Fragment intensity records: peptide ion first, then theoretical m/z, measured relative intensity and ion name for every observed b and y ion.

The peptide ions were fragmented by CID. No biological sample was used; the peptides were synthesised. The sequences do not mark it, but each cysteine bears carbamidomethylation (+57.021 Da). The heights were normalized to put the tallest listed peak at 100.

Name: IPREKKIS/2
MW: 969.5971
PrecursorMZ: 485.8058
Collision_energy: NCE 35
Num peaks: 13
211.144 5 b2+
219.134 23 y2+
302.687 2 y5++
312.695 3 b5++
347.229 2 y3+
367.245 28 b3+
376.742 81 b6++
380.737 2 y6++
429.264 100 y7++
433.285 9 b7++
624.383 4 b5+
752.478 30 b6+
857.520 2 y7+

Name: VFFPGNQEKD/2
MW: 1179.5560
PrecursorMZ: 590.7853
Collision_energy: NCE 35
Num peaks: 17
247.144 40 b2+
262.140 3 y2+
391.182 1 y3+
394.213 33 b3+
467.717 73 y8++
491.265 5 b4+
519.241 4 y4+
524.267 20 b9++
541.251 8 y9++
548.287 7 b5+
633.284 4 y5+
690.305 4 y6+
787.358 100 y7+
790.388 3 b7+
919.431 8 b8+
934.427 51 y8+
1047.526 2 b9+

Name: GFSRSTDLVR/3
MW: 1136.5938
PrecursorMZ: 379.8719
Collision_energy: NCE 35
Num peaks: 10
194.139 2 y3++
205.097 8 b2+
251.653 2 y4++
274.187 6 y2+
318.659 4 b6++
387.271 7 y3+
423.743 6 y7++
432.714 2 b8++
467.259 100 y8++
502.298 9 y4+

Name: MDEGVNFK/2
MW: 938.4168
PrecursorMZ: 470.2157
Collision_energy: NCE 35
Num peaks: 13
147.113 1 y1+
247.075 44 b2+
294.181 7 y2+
376.117 19 b3+
408.224 27 y3+
433.139 3 b4+
507.293 7 y4+
532.207 8 b5+
564.314 42 y5+
646.250 3 b6+
693.357 100 y6+
793.319 2 b7+
808.384 77 y7+

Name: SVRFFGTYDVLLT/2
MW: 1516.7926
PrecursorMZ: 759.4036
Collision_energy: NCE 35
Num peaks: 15
233.150 2 y2+
343.209 3 b3+
346.234 2 y3+
490.277 1 b4+
537.256 2 b9++
586.790 14 b10++
637.346 3 b5+
643.332 61 b11++
699.874 100 b12++
723.392 1 y6+
795.415 3 b7+
958.478 4 b8+
1073.505 3 b9+
1172.573 15 b10+
1285.658 23 b11+

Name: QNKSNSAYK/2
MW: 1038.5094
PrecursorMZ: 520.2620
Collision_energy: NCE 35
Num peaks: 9
243.109 2 b2+
335.164 4 y6++
399.211 100 y7++
447.209 5 b8++
456.233 14 y8++
669.320 3 y6+
797.415 15 y7+
893.411 4 b8+
911.458 4 y8+

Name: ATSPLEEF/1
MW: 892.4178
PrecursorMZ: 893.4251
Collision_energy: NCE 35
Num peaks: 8
424.171 5 y3+
470.261 6 b5+
537.255 3 y4+
599.304 28 b6+
634.308 100 y5+
721.340 34 y6+
728.346 64 b7+
822.388 1 y7+

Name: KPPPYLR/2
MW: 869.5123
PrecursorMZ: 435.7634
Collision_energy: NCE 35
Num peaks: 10
175.119 13 y1+
226.155 6 b2+
274.663 3 y4++
323.208 30 b3+
348.708 3 b6++
371.716 100 y6++
548.319 27 y4+
645.372 26 y5+
696.408 11 b6+
742.425 11 y6+

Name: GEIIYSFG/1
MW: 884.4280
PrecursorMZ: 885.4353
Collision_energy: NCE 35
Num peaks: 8
300.155 3 b3+
413.239 4 b4+
473.203 10 y4+
576.303 23 b5+
586.287 7 y5+
663.335 35 b6+
699.371 2 y6+
810.403 100 b7+

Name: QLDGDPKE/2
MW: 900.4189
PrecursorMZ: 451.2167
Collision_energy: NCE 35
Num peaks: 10
148.060 4 y1+
242.150 4 b2+
330.645 3 y6++
357.177 50 b3+
373.208 100 y3+
377.690 3 b7++
488.235 4 y4+
529.225 39 b5+
545.257 6 y5+
660.284 12 y6+

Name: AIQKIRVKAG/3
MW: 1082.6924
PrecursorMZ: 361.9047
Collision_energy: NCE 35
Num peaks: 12
185.128 9 b2+
275.171 1 y3+
313.187 3 b3+
322.216 8 y6++
355.737 11 b6++
386.264 18 y7++
441.282 100 b4+
450.293 66 y8++
469.319 6 b8++
504.837 6 b9++
506.835 15 y9++
643.425 2 y6+

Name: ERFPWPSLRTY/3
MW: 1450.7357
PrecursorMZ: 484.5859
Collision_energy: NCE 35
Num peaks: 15
182.081 2 y1+
358.679 36 b5++
368.703 100 y6++
407.206 13 b6++
433.219 5 b3+
439.230 3 y3+
450.722 7 b7++
461.743 2 y7++
507.264 2 b8++
530.272 2 b4+
552.314 5 y4+
635.838 3 b10++
639.346 13 y5+
716.352 41 b5+
736.399 43 y6+